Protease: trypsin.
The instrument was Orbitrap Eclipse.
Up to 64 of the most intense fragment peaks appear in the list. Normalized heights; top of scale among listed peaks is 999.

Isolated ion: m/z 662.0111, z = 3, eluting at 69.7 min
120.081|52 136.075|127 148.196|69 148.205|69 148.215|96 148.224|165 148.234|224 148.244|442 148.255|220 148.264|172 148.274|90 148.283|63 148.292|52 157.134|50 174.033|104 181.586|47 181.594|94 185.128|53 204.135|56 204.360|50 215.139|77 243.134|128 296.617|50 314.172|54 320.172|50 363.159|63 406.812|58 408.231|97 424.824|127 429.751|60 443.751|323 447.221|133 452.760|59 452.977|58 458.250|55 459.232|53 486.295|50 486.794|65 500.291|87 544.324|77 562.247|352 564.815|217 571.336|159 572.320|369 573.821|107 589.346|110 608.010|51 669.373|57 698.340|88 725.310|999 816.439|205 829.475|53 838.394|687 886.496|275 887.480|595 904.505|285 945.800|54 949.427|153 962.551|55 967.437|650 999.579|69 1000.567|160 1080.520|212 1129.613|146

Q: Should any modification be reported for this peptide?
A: The answer is no.

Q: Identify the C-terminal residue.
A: Lysine (K)

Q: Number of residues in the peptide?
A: 17 residues in total.

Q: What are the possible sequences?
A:
1. QPLHIPFAIELYDNEGK (99%)

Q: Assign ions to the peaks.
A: 204.135 -> y2, 447.221 -> y4, 562.247 -> y5, 725.310 -> y6, 363.159 -> y6^2, 838.394 -> y7, 967.437 -> y8, 1080.520 -> y9, 698.340 -> y12^2, 589.346 -> b5, 904.505 -> b8, 452.760 -> b8^2, 573.821 -> b10^2, 949.427 -> y8-H2O, 458.250 -> b4-H2O, 459.232 -> b4-NH3, 571.336 -> b5-H2O, 572.320 -> b5-NH3, 669.373 -> b6-NH3, 816.439 -> b7-NH3, 408.231 -> b7-H2O^2, 886.496 -> b8-H2O, 887.480 -> b8-NH3, 443.751 -> b8-H2O^2, 999.579 -> b9-H2O, 1000.567 -> b9-NH3, 500.291 -> b9-H2O^2, 1129.613 -> b10-NH3, 564.815 -> b10-H2O^2, 157.134 -> internal-AI-CO, 185.128 -> internal-AI, 215.139 -> internal-IE-CO, 243.134 -> internal-IE, 314.172 -> internal-AIE, 120.081 -> immonium F, 136.075 -> immonium Y

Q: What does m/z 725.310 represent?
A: That's y6 at m/z 725.310, in other words the last 6 residues (YDNEGK), charge 1+.

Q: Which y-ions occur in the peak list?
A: y2, y4, y5, y6, y7, y8, y9 and y12.